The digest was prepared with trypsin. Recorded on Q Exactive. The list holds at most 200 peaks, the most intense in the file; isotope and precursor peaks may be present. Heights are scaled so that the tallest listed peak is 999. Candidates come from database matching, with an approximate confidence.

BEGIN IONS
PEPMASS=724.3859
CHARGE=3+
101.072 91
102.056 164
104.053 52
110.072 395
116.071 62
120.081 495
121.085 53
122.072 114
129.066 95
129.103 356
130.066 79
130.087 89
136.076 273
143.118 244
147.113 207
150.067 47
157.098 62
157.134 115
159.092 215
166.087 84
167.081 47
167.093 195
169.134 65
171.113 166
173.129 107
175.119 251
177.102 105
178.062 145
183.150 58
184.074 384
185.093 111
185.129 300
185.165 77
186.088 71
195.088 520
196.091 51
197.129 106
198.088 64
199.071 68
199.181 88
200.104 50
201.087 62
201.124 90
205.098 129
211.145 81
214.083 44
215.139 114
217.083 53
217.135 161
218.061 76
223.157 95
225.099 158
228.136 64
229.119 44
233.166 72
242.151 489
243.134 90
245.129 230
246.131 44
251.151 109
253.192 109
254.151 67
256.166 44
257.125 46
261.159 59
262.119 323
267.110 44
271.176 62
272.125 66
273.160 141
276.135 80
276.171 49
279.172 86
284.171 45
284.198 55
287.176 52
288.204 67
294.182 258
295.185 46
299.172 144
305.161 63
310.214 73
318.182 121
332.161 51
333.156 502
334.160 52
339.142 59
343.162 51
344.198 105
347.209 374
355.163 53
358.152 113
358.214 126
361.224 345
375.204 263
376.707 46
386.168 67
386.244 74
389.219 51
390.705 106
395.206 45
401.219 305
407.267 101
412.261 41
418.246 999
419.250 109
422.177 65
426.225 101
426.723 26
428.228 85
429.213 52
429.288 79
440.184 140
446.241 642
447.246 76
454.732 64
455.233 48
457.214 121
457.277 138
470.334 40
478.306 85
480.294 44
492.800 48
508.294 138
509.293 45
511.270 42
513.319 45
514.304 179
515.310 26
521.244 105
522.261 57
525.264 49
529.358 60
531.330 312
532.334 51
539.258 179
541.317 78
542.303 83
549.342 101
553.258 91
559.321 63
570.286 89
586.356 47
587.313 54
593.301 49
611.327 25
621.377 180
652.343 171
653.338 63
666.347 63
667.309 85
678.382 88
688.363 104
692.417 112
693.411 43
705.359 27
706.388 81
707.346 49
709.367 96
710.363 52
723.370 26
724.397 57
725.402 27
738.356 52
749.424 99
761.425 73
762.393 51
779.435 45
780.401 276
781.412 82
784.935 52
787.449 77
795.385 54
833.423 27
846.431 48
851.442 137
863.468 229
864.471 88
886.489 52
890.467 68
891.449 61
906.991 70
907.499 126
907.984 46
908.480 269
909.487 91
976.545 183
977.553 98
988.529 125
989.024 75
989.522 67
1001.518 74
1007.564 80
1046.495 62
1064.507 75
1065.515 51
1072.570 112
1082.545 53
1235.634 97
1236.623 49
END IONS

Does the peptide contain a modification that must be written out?
No reportable modification.

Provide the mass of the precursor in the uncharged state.
Evaluating 3 × (m/z − 1.00728) gives 2170.136 Da.

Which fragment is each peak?
y1 147.113, y2 294.182, y3 407.267, y4 478.306, y5 549.342, y6 678.382, y7 749.424, y8 863.468, y9 976.545, b2 225.099, b3 339.142, b4 440.184, b5 539.258, b6 652.343, b7 709.367, b8 780.401, b8^2 390.705, b9 851.442, b9^2 426.225, b10^2 454.732, y1-H2O 129.103, y1-NH3 130.087, y2-H2O 276.171, y8-NH3 846.431, b4-H2O 422.177, b5-H2O 521.244, b8-H2O 762.393, b9-H2O 833.423, b12-H2O 1064.507, int GAA 200.104, int IGA 242.151, int AAI 256.166, int GAAG 257.125, int AEA 272.125, int LNA 299.172, int AEAA 343.162, int NAEA 386.168, E immonium 102.056, H immonium 110.072, F immonium 120.081, F immonium+i 121.085, y2+i 295.185, b9^2+i 426.723, b10^2+i 455.233, y8+i 864.471, y9+i 977.553, b12-H2O+i 1065.515

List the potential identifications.
SHNTVIGAAGSSILNAEAAIFK [0.99]

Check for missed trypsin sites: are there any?
Zero missed sites.

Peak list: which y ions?
y1, y2, y3, y4, y5, y6, y7, y8 and y9.

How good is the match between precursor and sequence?
The computed m/z is 724.3867; the error is therefore -1.1 ppm.